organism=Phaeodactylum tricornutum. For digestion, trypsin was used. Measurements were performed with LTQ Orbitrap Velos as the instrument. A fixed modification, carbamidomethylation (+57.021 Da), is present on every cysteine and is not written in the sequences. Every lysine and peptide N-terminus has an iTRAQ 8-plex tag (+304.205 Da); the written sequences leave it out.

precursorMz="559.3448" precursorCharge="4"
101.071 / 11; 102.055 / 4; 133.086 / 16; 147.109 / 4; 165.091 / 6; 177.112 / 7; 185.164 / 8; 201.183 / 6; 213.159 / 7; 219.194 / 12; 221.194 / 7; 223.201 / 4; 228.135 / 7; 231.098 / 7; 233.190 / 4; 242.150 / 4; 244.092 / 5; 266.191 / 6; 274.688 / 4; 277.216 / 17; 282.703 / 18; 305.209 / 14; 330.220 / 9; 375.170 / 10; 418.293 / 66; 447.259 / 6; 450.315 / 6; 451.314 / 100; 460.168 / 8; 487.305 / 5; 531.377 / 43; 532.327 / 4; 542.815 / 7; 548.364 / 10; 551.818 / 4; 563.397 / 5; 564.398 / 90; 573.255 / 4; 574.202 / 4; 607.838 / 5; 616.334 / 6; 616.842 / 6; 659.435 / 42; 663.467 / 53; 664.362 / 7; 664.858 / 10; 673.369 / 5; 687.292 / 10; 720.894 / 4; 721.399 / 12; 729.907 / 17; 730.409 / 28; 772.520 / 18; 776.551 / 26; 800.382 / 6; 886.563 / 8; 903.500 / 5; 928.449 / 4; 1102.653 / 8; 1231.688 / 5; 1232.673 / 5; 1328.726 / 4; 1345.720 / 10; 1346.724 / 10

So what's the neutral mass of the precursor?
Neutral mass: 2233.350 Da; formula: (m/z − 1.00728) × 4.

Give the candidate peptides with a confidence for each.
  IIQINSEENILVIK [99%]

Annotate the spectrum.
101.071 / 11 Q immonium; 102.055 / 4 E immonium; 133.086 / 16 unknown; 147.109 / 4 unknown; 165.091 / 6 unknown; 177.112 / 7 unknown; 185.164 / 8 internal-LV-CO; 201.183 / 6 unknown; 213.159 / 7 internal-LV; 219.194 / 12 unknown; 221.194 / 7 unknown; 223.201 / 4 unknown; 228.135 / 7 internal-IN; 231.098 / 7 unknown; 233.190 / 4 unknown; 242.150 / 4 internal-IQ; 244.092 / 5 internal-EN; 266.191 / 6 unknown; 274.688 / 4 unknown; 277.216 / 17 unknown; 282.703 / 18 y2++; 305.209 / 14 intact tag; 330.220 / 9 unknown; 375.170 / 10 unknown; 418.293 / 66 b1; 447.259 / 6 unknown; 450.315 / 6 unknown; 451.314 / 100 y1; 460.168 / 8 internal-NSEE; 487.305 / 5 unknown; 531.377 / 43 b2; 532.327 / 4 unknown; 542.815 / 7 unknown; 548.364 / 10 unknown; 551.818 / 4 unknown; 563.397 / 5 unknown; 564.398 / 90 y2; 573.255 / 4 unknown; 574.202 / 4 unknown; 607.838 / 5 unknown; 616.334 / 6 unknown; 616.842 / 6 unknown; 659.435 / 42 b3; 663.467 / 53 y3; 664.362 / 7 unknown; 664.858 / 10 unknown; 673.369 / 5 unknown; 687.292 / 10 unknown; 720.894 / 4 unknown; 721.399 / 12 unknown; 729.907 / 17 unknown; 730.409 / 28 unknown; 772.520 / 18 b4; 776.551 / 26 y4; 800.382 / 6 unknown; 886.563 / 8 b5; 903.500 / 5 unknown; 928.449 / 4 unknown; 1102.653 / 8 unknown; 1231.688 / 5 b8; 1232.673 / 5 unknown; 1328.726 / 4 unknown; 1345.720 / 10 b9; 1346.724 / 10 b9 iso1

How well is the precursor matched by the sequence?
The expected m/z is 559.3449, making the error -0.3 ppm.

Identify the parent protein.
Large ribosomal subunit protein uL3c (rpl3, A0T0H8), residues 177 to 190.